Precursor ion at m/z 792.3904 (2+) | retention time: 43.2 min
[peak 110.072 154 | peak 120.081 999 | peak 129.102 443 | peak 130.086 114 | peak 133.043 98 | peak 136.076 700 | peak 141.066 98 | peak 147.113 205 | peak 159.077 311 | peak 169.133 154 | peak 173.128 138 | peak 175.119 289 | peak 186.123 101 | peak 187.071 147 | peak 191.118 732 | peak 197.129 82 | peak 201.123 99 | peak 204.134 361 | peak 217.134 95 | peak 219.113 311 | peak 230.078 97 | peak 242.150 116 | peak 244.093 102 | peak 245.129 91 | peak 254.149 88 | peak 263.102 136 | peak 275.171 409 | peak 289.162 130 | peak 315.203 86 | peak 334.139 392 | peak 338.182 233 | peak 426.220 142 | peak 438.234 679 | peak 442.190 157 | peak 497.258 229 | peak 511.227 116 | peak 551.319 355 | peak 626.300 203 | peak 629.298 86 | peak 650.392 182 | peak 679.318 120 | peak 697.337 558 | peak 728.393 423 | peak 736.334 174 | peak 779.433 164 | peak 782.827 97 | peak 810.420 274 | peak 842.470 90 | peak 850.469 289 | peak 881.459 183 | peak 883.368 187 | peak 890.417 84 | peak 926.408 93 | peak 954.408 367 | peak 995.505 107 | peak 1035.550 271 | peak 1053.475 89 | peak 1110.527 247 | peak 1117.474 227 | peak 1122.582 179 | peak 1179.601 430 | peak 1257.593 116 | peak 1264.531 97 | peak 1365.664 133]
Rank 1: AFN(+0.98)AGSGQAEVIYAGK (99%)
Modified residues: deamidation on N3
Calculated monoisotopic mass: 1582.7627 Da
Mass error: +2.2 ppm
Share of listed intensity explained: 56%
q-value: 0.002
Precursor neutral mass: 1582.766 Da
Residues whose order the peaks leave open: A1-F2, G7-Q8
Assigned peaks: 120.081 (imm F) | 129.102 (y1-H2O) | 130.086 (y1-NH3) | 136.076 (imm Y) | 147.113 (y1) | 159.077 (internal N(+0.98)A-CO) | 186.123 (y2-H2O) | 187.071 (internal N(+0.98)A) | 191.118 (a2) | 204.134 (y2) | 219.113 (b2) | 244.093 (internal N(+0.98)AG) | 263.102 (internal FN(+0.98)) | 275.171 (y3) | 334.139 (b3) | 438.234 (y4) | 551.319 (y5) | 650.392 (y6) | 779.433 (y7) | 850.469 (y8) | 1035.550 (y10) | 1122.582 (y11) | 1179.601 (y12) | 1365.664 (y14)

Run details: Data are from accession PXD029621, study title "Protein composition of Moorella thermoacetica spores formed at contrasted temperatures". The sample under study is from Moorella thermoacetica ATCC 39073. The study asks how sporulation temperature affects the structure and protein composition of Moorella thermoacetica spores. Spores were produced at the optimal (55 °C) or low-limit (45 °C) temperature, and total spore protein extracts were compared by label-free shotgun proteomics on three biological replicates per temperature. The sample: strain: ATCC 39073; material: spores; treatment: sporulation at 55 °C; medium: meat liver agar; extract: total spore protein extract. Digest: trypsin. Fragment spectra were generated by HCD and measured on Exactive Plus.